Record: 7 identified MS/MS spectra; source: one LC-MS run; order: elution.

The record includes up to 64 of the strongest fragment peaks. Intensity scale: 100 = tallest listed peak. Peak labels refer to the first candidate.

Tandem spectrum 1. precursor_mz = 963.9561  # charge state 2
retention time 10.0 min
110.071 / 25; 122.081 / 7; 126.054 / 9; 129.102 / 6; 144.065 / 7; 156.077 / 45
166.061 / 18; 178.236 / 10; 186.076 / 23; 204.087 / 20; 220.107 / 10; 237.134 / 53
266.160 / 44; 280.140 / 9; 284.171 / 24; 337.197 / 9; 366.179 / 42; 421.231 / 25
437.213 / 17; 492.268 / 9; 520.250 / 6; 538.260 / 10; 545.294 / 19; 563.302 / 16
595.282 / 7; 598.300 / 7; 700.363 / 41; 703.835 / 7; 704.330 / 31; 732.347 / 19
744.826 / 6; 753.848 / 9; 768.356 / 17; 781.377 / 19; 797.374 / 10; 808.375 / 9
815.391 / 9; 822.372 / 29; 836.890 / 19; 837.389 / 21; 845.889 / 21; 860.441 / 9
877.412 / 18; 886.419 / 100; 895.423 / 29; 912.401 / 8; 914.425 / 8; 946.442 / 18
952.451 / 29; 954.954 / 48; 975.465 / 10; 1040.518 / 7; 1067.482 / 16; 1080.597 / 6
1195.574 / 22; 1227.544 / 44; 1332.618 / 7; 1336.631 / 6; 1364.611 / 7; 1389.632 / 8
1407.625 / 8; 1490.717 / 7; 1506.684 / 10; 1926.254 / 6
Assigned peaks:
156.077 y1 +H
284.171 y2 +K
421.231 y3 +H
492.268 y4 +A
563.302 y5 +A
700.363 y6 +H
815.391 y7 +D
952.451 y8 +H
1067.482 y9 +D
1195.574 y10 +K
598.300 y10(2+)
1332.618 y11 +H
1389.632 y12 +G
1490.717 y13 +T
781.377 y14(2+) +A
845.889 y15(2+) +E
914.425 y16(2+) +H
237.134 b2 +VH
366.179 b3 +E
437.213 b4 +A
538.260 b5 +T
595.282 b6 +G
732.347 b7 +H
860.441 b8 +K
975.465 b9 +D
1227.544 b11 +HD
1364.611 b12 +H
1506.684 b14 +AA
753.848 b14(2+)
822.372 b15(2+) +H
886.419 b16(2+) +K
266.160 y2-H2O
797.374 y7-H2O
836.890 y15-H2O(2+)
837.389 y15-NH3(2+)
520.250 b5-H2O
744.826 b14-H2O(2+)
877.412 b16-H2O(2+)
954.954 precursor-H2O(2+)
280.140 internal HAA
337.197 internal AHK
110.071 immonium H
Matches:
#1 VHEATGHKDHDHAAHKH: 99%
Calculated monoisotopic mass: 1925.8993 Da
Precursor mass error: -0.9 ppm

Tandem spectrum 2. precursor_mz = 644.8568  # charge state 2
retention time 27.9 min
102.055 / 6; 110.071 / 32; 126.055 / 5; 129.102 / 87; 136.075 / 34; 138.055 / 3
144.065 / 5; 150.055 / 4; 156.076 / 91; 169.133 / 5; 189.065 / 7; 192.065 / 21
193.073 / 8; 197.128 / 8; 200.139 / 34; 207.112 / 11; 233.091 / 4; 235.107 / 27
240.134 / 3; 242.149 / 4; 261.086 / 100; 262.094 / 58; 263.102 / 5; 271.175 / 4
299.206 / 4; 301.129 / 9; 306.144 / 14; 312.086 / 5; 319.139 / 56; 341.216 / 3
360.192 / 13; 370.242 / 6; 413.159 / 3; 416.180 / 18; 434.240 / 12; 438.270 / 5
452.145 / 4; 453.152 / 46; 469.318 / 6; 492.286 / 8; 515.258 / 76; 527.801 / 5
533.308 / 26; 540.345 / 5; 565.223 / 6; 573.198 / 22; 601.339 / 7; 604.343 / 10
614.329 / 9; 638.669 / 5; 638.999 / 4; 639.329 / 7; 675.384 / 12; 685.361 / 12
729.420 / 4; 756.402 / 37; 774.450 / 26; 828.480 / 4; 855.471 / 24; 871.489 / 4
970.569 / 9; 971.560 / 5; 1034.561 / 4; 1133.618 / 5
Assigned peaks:
156.076 y1 +H
319.139 y2 +Y
515.258 y4 +PV
614.329 y5 +V
685.361 y6 +A
756.402 y7 +A
855.471 y8 +V
492.286 y9(2+) +K
527.801 y10(2+) +A
235.107 b2 +YA
306.144 b3 +A
434.240 b4 +K
533.308 b5 +V
604.343 b6 +A
675.384 b7 +A
774.450 b8 +V
970.569 b10 +PV
301.129 y2-H2O
207.112 a2
169.133 internal VP-CO
197.128 internal VP
200.139 internal AK
242.149 internal VAA
271.175 internal AAK
299.206 internal AKV
341.216 internal VAAV
360.192 internal PVY
370.242 internal AAKV
110.071 immonium H
136.075 immonium Y
Matches:
#1 YAAKVAAVPVYH: 99%
Calculated monoisotopic mass: 1287.6976 Da
Precursor mass error: +1.2 ppm
Species: Diaphorina citri

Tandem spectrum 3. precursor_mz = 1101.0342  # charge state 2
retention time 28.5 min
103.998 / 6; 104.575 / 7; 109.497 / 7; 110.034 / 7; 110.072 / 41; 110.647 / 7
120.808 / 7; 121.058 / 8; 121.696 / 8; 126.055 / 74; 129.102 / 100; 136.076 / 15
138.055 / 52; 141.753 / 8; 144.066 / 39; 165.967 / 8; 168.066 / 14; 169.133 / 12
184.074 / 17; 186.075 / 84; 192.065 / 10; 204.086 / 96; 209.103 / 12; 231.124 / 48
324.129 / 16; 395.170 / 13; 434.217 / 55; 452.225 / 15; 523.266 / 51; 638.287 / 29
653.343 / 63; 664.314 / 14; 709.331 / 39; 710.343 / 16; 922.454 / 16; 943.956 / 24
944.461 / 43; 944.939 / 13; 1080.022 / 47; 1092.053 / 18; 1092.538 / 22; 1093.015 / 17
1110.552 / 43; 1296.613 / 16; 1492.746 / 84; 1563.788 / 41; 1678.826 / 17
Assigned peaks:
653.343 y6
1110.552 y10
1296.613 y12 +AD
1492.746 y14 +PV
1563.788 y15 +A
1678.826 y16 +D
943.956 y18(2+) +HA
452.225 b4
523.266 b5 +A
638.287 b6 +D
709.331 b7 +A
434.217 b4-H2O
1092.538 precursor-NH3(2+)
395.170 internal HADA
110.072 immonium H
136.076 immonium Y
944.461 y18(2+) isotope
Matches:
#1 DAKHADAPVADLQTDATSRYG-(amid): 90%
Calculated monoisotopic mass: 2200.0509 Da
Precursor mass error: +1.4 ppm
Species: Diaphorina citri

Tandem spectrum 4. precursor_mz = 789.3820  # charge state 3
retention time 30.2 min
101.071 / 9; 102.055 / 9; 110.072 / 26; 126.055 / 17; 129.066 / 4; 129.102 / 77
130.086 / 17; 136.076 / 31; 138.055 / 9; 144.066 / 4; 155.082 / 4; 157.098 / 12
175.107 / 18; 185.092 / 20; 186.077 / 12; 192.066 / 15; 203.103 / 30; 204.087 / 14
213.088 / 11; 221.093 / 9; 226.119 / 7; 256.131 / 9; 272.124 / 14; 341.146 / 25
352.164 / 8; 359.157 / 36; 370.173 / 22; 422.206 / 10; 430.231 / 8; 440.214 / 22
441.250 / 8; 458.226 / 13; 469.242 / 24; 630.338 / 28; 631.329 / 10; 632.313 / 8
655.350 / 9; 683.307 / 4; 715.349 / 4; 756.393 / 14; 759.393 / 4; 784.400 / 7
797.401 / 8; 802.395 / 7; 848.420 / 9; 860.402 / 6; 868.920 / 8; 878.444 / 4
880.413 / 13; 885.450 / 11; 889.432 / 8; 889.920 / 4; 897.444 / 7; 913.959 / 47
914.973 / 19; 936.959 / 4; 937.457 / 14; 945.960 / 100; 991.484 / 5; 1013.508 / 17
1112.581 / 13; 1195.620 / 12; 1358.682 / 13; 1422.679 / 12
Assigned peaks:
655.350 y5
756.393 y6 +T
885.450 y7 +E
1013.508 y8 +Q
1112.581 y9 +V
1422.679 y11 +YM(ox)
868.920 y14(2+) +SQV
897.444 y15(2+) +G
945.960 y16(2+) +P
203.103 b2 +TT
1195.620 y10-CH4SO
1358.682 y11-CH4SO
860.402 y14-NH3(2+)
913.959 y16-CH4SO(2+)
936.959 y16-H2O(2+)
937.457 y16-NH3(2+)
185.092 b2-H2O
272.124 b3-H2O
359.157 b4-H2O
458.226 b5-H2O
175.107 a2
155.082 internal PG
370.173 internal PGSQ
469.242 internal PGSQV
101.071 immonium Q
102.055 immonium E
110.072 immonium H
136.076 immonium Y
Matches:
#1 TTSSVPGSQVYM(ox)VQETRTHEI: 99%
Calculated monoisotopic mass: 2365.1220 Da
Precursor mass error: +0.9 ppm
Species: Diaphorina citri

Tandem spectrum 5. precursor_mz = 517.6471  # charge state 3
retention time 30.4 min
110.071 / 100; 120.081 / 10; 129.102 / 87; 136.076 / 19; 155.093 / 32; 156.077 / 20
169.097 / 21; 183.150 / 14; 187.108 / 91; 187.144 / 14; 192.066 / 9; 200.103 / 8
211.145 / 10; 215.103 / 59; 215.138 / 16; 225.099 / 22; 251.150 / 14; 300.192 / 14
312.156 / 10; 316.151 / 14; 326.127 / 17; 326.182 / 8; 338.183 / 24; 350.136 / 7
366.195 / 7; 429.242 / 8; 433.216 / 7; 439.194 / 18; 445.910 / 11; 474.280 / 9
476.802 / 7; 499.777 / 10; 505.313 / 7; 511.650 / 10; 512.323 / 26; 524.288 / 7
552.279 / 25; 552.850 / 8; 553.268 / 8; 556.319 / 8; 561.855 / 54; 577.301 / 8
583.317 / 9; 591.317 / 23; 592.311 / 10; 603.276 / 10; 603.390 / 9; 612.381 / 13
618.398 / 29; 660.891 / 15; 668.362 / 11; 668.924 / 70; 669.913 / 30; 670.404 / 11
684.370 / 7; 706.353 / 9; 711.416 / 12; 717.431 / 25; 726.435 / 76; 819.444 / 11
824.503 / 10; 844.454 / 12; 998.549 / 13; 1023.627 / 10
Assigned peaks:
326.182 y3 +GHI
583.317 y5 +EK
711.416 y6 +K
824.503 y7 +L
476.802 y8(2+) +K
1023.627 y9 +A
512.323 y9(2+)
561.855 y10(2+) +V
618.398 y11(2+) +L
668.924 y12(2+) +T
726.435 y13(2+) +D
215.103 b2 +VD
316.151 b3 +T
251.150 y2-H2O
552.850 y10-H2O(2+)
717.431 y13-H2O(2+)
187.108 a2
511.650 precursor-H2O(3+)
187.144 internal TL-CO
215.138 internal TL
110.071 immonium H
Matches:
#1 VDTLVAKLKEKGHI: 99%
Calculated monoisotopic mass: 1549.9192 Da
Precursor mass error: +0.2 ppm
Species: Diaphorina citri

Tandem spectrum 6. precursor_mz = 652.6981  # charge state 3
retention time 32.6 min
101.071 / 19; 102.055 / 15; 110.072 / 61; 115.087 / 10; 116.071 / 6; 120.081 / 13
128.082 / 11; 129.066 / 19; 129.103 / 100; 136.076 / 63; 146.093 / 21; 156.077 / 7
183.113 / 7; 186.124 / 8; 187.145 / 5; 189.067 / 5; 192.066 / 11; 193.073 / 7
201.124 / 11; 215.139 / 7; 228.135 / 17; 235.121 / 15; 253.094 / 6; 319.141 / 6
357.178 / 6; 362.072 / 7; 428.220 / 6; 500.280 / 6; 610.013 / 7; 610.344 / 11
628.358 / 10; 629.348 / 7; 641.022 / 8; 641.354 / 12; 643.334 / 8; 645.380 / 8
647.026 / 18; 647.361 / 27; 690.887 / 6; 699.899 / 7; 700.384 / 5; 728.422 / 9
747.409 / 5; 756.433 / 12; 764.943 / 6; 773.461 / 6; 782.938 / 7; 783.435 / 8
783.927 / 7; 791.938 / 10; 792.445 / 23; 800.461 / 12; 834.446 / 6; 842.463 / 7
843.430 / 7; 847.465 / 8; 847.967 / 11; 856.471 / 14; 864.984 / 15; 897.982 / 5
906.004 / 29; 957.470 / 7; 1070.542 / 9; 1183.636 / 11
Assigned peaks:
146.093 y1 +Q-(amid)
773.461 y7
764.943 y14(2+)
800.461 y15(2+) +A
864.984 y16(2+) +E
610.013 y17(3+) +V
129.066 b2 +AG
228.135 b3 +V
357.178 b4 +E
428.220 b5 +A
1070.542 b11
1183.636 b12 +L
906.004 b18(2+)
128.082 y1-H2O
856.471 y16-NH3(2+)
647.361 b13-H2O(2+)
101.071 a2
647.026 precursor-NH3(3+)
102.055 immonium E
610.344 y17(3+) isotope
Matches:
#1 AGVEAMARNGLLKSINGKQ-(amid): 99%
Calculated monoisotopic mass: 1955.0735 Da
Precursor mass error: -0.5 ppm

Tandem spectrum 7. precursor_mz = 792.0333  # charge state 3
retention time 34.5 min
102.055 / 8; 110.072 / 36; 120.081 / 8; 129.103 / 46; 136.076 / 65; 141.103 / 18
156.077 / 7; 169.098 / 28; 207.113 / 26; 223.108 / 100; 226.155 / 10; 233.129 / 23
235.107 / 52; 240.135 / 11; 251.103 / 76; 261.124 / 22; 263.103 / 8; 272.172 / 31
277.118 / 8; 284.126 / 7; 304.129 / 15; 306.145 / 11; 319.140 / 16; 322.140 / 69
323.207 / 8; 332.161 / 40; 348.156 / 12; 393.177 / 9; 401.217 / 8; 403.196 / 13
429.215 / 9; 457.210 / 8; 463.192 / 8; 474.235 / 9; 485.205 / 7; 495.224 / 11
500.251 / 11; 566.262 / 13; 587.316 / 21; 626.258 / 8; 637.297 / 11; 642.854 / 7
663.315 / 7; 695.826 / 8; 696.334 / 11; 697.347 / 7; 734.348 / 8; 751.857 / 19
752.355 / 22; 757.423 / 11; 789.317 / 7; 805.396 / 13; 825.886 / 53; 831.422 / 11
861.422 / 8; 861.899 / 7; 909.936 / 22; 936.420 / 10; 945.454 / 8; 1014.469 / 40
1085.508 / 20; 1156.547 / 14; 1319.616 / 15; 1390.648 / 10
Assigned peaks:
319.140 y2 +HY
463.192 y4 +GS
626.258 y5 +Y
789.317 y6 +Y
1014.469 y8 +PK
1085.508 y9 +A
1156.547 y10 +A
1319.616 y11 +Y
1390.648 y12 +A
695.826 y12(2+)
825.886 y14(2+) +PY
909.936 y16(2+) +PA
945.454 y17(2+) +A
251.103 b2 +SY
322.140 b3 +A
485.205 b4 +Y
304.129 b3-H2O
223.108 a2
457.210 a4
141.103 internal AP-CO
169.098 internal AP
207.113 internal YA-CO
226.155 internal PK
233.129 internal PY-CO
235.107 internal YA
240.135 internal APA
261.124 internal PY
306.145 internal AYA
332.161 internal YAP
403.196 internal AYAP
429.215 internal PAPY
495.224 internal PYAY
500.251 internal PAPYA
566.262 internal PYAYA
637.297 internal PYAYAA
663.315 internal PAPYAY
696.334 internal PKYYGS
110.072 immonium H
136.076 immonium Y
Matches:
#1 SYAYAPAPYAYAAPKYYGSHY: 99%
Calculated monoisotopic mass: 2373.0742 Da
Precursor mass error: +1.6 ppm

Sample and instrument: This one is from Diaphorina citri. No protease step here; the peptides were measured undigested. Spectra were acquired on Orbitrap Fusion Lumos.